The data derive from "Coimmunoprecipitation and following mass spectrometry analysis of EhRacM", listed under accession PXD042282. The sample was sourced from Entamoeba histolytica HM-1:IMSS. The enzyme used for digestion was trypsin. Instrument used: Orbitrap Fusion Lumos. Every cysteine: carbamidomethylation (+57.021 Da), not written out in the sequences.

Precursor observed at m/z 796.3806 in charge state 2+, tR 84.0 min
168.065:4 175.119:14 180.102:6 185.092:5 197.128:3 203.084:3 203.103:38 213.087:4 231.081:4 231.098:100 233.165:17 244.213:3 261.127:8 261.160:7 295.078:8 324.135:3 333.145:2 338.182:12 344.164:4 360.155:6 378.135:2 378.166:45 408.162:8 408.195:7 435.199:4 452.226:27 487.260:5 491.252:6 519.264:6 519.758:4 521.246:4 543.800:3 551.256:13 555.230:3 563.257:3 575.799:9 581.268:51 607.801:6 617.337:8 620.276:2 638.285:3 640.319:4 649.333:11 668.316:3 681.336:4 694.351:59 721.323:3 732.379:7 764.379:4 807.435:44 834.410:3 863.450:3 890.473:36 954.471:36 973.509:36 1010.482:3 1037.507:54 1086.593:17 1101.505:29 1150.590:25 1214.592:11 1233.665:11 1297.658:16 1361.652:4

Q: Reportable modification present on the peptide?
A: The answer is yes: oxidation on M5 and oxidation on M6.

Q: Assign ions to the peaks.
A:
ion	m/z
y1	175.119
a2	203.103
b2-18	213.087
b2	231.098
internal FL-28	233.165
internal LM(ox)	261.127
internal FL	261.160
internal M(ox)M(ox)	295.078
y2	338.182
b3-18	360.155
b3	378.166
internal LM(ox)M(ox)	408.162
internal FLM(ox)	408.195
y3-17	435.199
y3	452.226
b4	491.252
internal LM(ox)M(ox)L	521.246
y8^2	551.256
internal FLM(ox)M(ox)	555.230
y4-18	563.257
y9-64^2	575.799
y4	581.268
y9^2	607.801
b5-18	620.276
b5	638.285
y10-64^2	649.333
y10^2	681.336
y5	694.351
b6-64	721.323
parent-64^2	764.379
y6	807.435
b7-64	834.410
y7-64	890.473
y7	954.471
y8-64	1037.507
y8	1101.505
y9-64	1150.590
y9	1214.592
y10-64	1297.658
y10	1361.652

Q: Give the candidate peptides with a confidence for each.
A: TEFLM(ox)M(ox)LLENYR
Posterior probability: 0.99
Could also be: -

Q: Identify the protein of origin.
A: Unconventional myosin IB (EHI_110810, C4LUC7), residues 873 to 884.

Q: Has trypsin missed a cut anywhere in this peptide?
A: The peptide contains none.